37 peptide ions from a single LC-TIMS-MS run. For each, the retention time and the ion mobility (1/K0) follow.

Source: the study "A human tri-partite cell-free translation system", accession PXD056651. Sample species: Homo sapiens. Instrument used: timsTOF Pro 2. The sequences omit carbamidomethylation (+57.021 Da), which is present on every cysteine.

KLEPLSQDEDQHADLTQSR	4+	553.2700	36.2	0.848
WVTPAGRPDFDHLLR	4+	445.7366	71.8	0.808
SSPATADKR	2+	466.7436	14.1	0.782
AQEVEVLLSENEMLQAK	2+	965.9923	84.6	1.162
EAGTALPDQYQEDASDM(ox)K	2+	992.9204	41.3	1.120
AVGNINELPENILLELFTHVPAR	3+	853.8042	105.2	1.064
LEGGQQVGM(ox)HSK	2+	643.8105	9.5	0.924
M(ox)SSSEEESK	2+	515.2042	1.3	0.798
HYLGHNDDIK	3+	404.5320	12.9	0.754
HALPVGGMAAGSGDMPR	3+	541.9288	48.0	0.883
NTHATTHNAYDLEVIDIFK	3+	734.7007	80.8	0.968
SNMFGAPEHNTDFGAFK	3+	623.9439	63.9	0.801
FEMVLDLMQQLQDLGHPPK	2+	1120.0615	104.7	1.354
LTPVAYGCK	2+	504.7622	32.6	0.819
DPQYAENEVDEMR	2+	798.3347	45.3	1.012
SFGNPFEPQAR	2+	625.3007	58.2	0.938
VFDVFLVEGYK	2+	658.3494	93.4	0.939
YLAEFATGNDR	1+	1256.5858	47.8	1.551
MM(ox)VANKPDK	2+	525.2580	9.7	0.851
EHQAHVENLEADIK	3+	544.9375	31.1	0.842
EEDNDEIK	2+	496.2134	10.9	0.830
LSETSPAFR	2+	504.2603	33.6	0.816
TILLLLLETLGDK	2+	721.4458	105.8	1.023
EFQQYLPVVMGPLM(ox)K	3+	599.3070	97.9	0.865
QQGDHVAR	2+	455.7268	5.1	0.775
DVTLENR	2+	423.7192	21.4	0.764
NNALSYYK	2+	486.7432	30.6	0.824
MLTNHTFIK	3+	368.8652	36.7	0.726
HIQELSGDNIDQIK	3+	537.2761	45.0	0.843
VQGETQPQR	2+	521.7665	9.2	0.824
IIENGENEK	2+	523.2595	11.4	0.847
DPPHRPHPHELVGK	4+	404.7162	12.2	0.753
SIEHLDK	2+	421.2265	12.4	0.740
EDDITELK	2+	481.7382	34.7	0.830
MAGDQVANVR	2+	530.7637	24.6	0.821
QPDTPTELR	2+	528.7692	27.3	0.827
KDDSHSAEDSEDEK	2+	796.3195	7.6	0.966